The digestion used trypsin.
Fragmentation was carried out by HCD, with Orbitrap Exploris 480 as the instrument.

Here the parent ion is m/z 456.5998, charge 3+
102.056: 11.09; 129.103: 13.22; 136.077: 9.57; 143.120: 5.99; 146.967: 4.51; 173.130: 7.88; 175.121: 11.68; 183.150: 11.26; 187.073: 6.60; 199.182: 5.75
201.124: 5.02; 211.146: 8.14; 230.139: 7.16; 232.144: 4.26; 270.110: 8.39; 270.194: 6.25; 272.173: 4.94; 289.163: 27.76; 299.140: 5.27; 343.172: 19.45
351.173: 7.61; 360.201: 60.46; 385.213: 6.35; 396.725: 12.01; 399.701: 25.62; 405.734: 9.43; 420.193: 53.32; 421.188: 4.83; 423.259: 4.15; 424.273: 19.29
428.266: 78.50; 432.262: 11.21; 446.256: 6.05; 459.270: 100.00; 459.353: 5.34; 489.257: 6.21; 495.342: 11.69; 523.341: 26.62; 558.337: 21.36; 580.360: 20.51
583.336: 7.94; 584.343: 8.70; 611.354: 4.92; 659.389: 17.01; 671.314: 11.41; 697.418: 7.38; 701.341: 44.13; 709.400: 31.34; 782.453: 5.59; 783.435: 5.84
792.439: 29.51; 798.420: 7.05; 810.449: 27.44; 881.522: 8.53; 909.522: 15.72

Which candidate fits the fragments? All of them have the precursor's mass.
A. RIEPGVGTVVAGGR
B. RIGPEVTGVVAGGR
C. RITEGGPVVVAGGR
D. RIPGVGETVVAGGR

Choice D (RIPGVGETVVAGGR).

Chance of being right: 99%
Identified fragments: imm. E = 102.056 | int(TV-CO) = 173.130 | y1 = 175.121 | int(IP-CO) = 183.150 | int(GE) = 187.073 | int(TV) = 201.124 | int(IP) = 211.146 | y5^2+ = 230.139 | y2 = 232.144 | b2 = 270.194 | y3 = 289.163 | y4-NH3 = 343.172 | y4 = 360.201 | b8-H2O^2+ = 396.725 | b8^2+ = 405.734 | b4 = 424.273 | b9-H2O^2+ = 446.256 | y5 = 459.270 | a5 = 495.342 | b5 = 523.341 | y6 = 558.337 | b6 = 580.360 | y7 = 659.389 | b7 = 709.400 | a8 = 782.453 | b8-H2O = 792.439 | b8 = 810.449 | a9 = 881.522 | b9 = 909.522